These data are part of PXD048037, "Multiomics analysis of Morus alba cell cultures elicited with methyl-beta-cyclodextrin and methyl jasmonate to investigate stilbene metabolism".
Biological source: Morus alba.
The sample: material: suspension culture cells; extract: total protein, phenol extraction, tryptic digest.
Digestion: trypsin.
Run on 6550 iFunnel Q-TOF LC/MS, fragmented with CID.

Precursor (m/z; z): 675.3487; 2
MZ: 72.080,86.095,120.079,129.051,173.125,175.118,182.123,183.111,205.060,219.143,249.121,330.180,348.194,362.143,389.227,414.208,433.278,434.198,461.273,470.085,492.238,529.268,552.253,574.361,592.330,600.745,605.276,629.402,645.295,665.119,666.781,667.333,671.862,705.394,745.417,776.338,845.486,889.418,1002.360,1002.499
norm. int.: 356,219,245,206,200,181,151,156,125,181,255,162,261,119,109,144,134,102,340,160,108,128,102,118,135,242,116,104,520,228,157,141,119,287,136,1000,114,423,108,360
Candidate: FTVLLMPNGSDR 0.99
Theoretical neutral mass: 1348.6809 Da
Precursor error: +1.4 ppm
Intensity explained: 59%
Bond coverage: 7 of 11
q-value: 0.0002
From protein: ERBB-3 BINDING PROTEIN 1 (L484_012024, W9R290)
Position in protein: 346-357
Order not shown by the fragments: F1-T2, P7-N8, G9-D11
Marked peaks: 72.080 = imm(V), 86.095 = imm(L/I), 120.079 = imm(F), 175.118 = y1, 249.121 = b2, 330.180 = b3-H2O, 348.194 = b3, 433.278 = a4, 434.198 = y4, 461.273 = b4, 574.361 = b5, 645.295 = y6, 705.394 = b6, 776.338 = y7, 889.418 = y8, 1002.499 = y9